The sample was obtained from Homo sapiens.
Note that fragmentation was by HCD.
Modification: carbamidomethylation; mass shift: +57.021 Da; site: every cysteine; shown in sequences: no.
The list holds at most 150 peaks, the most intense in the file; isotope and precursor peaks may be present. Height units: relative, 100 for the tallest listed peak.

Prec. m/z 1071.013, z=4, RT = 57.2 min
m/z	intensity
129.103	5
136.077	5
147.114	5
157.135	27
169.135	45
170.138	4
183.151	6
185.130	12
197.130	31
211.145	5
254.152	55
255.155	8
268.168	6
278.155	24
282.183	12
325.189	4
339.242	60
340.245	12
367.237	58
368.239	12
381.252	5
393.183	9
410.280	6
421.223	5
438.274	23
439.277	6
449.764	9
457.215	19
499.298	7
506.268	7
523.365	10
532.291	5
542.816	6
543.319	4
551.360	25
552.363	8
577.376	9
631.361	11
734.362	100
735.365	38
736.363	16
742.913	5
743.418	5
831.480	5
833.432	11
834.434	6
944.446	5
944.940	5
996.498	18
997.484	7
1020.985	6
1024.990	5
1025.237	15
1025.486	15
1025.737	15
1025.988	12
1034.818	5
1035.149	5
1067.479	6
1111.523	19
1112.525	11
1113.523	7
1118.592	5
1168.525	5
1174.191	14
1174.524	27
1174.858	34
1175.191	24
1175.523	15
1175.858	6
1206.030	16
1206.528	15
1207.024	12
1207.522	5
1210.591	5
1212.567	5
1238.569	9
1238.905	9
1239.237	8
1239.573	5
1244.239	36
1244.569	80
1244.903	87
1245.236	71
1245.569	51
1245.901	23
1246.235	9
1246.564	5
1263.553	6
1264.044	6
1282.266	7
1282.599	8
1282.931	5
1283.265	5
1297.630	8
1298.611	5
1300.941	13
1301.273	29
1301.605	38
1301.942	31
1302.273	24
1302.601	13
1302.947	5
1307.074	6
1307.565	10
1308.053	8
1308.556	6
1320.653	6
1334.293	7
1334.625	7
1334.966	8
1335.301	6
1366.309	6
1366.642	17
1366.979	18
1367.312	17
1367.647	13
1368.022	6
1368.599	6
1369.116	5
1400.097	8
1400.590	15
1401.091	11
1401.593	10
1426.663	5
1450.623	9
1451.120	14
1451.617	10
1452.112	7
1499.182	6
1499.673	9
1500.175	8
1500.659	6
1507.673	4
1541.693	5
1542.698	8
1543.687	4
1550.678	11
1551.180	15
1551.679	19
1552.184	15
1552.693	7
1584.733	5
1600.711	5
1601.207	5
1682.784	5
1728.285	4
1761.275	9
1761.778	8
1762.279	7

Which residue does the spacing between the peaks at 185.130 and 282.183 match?
The gap is 97.053, which matches proline (P), residue mass 97.053.

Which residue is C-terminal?
Lysine (K)

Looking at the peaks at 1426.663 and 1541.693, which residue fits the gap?
A residue mass of 115.027, that of aspartate (D), matches the observed gap of 115.030.

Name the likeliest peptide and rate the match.
1. ALPVGLPLPSHVSLTGESDGGYMDMSKDESVDYVPMLDMK (99%)

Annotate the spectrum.
- y1-H2O, 129.10
- Y immonium, 136.08
- y1, 147.11
- a2, 157.14
- int. PV-CO, 169.14
- int. PV-CO M+1, 170.14
- int. LP-CO, 183.15
- b2, 185.13
- int. PV, 197.13
- int. LP, 211.15
- int. PVG, 254.15
- int. PVG M+1, 255.16
- int. GLP, 268.17
- y2, 278.16
- b3, 282.18
- int. LPVG, 367.24
- int. LPVG M+1, 368.24
- b4, 381.25
- y3, 393.18
- a5, 410.28
- int. PSHV, 421.22
- b5, 438.27
- b5 M+1, 439.28
- int. PMLD, 457.22
- y4, 506.27
- a6, 523.37
- int. PLPSH, 532.29
- b6, 551.36
- b6 M+1, 552.36
- int. PVGLPL, 577.38
- int. PLPSHV, 631.36
- y6, 734.36
- y6 M+1, 735.37
- y6 M+2, 736.36
- y7, 833.43
- y7 M+1, 834.43
- y16^2+, 944.45
- y16^2+ M+1, 944.94
- y8, 996.50
- y38^4+, 1024.99
- y38^4+ M+1, 1025.24
- y38^4+ M+2, 1025.49
- y38^4+ M+3, 1025.74
- y18^2+, 1067.48
- y9, 1111.52
- y9 M+1, 1112.53
- y9 M+2, 1113.52
- y32^3+, 1174.19
- y32^3+ M+1, 1174.52
- y32^3+ M+2, 1174.86
- y32^3+ M+3, 1175.19
- y21^2+, 1206.03
- y21^2+ M+1, 1206.53
- y21^2+ M+2, 1207.02
- y21^2+ M+3, 1207.52
- y10, 1210.59
- y34^3+, 1244.24
- y34^3+ M+1, 1244.57
- y34^3+ M+2, 1244.90
- y34^3+ M+3, 1245.24
- y22^2+, 1263.55
- y22^2+ M+1, 1264.04
- y11, 1297.63
- y36^3+, 1300.94
- y36^3+ M+1, 1301.27
- y36^3+ M+2, 1301.61
- y36^3+ M+3, 1301.94
- y38^3+, 1366.31
- y38^3+ M+1, 1366.64
- y38^3+ M+2, 1366.98
- y38^3+ M+3, 1367.31
- y25^2+, 1400.10
- y25^2+ M+1, 1400.59
- y25^2+ M+2, 1401.09
- y25^2+ M+3, 1401.59
- y12, 1426.66
- y26^2+, 1450.62
- y26^2+ M+1, 1451.12
- y26^2+ M+2, 1451.62
- y26^2+ M+3, 1452.11
- y13, 1541.69
- y13 M+1, 1542.70
- y28^2+, 1550.68
- y28^2+ M+1, 1551.18
- y28^2+ M+2, 1551.68
- y28^2+ M+3, 1552.18